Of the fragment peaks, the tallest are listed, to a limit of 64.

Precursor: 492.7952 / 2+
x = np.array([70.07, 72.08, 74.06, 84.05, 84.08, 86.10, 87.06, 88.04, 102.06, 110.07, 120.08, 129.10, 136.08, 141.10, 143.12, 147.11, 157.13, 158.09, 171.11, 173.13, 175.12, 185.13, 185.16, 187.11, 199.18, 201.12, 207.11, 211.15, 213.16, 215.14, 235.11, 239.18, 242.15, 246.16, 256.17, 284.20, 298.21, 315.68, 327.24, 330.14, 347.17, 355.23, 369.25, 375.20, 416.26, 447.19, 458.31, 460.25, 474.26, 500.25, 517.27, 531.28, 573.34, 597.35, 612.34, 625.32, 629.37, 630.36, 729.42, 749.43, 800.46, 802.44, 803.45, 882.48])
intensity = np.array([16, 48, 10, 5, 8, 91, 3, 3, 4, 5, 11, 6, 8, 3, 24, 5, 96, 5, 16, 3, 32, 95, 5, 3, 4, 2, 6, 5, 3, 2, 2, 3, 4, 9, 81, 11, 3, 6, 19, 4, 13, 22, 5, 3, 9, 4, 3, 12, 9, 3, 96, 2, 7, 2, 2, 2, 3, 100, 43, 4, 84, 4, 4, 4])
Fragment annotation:
m/z 175.12: y1 +R
m/z 347.17: y3 +GD
m/z 460.25: y4 +L
m/z 517.27: y5 +G
m/z 630.36: y6 +L
m/z 315.68: y6^2+
m/z 729.42: y7 +V
m/z 800.46: y8 +A
m/z 185.13: b2 +AL
m/z 256.17: b3 +A
m/z 355.23: b4 +V
m/z 158.09: y1-NH3
m/z 330.14: y3-NH3
m/z 500.25: y5-NH3
m/z 612.34: y6-H2O
m/z 157.13: a2
m/z 327.24: a4
m/z 143.12: int(AV-CO)
m/z 171.11: int(AV)
m/z 185.16: int(VL-CO)
m/z 213.16: int(VL)
m/z 284.20: int(LAV)
m/z 72.08: immonium V
m/z 86.10: immonium L/I
m/z 88.04: immonium D
Peptide matches:
1) ALAVLGLGDR | secure, 99%
PTMs: none
Chemical formula: C43H77N13O13
Share of listed intensity explained: 82%
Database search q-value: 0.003
From protein: Glycosyl transferase family 36 (F7D13_01160, A0ABX6EF61)
Location: 1641-1650
Peptide ends: one end was not made by the enzyme
Order not shown by the fragments: A1-L2, G8-D9

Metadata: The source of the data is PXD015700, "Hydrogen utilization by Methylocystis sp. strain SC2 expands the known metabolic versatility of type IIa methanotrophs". This sample is of Methylocystis hydrogenophila origin. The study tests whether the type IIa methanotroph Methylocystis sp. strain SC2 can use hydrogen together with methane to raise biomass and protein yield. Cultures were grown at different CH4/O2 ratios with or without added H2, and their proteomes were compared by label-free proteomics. Recorded for this sample: strain: SC2; material: cells. Proteolysis was carried out with trypsin. Acquisition was done on Q Exactive.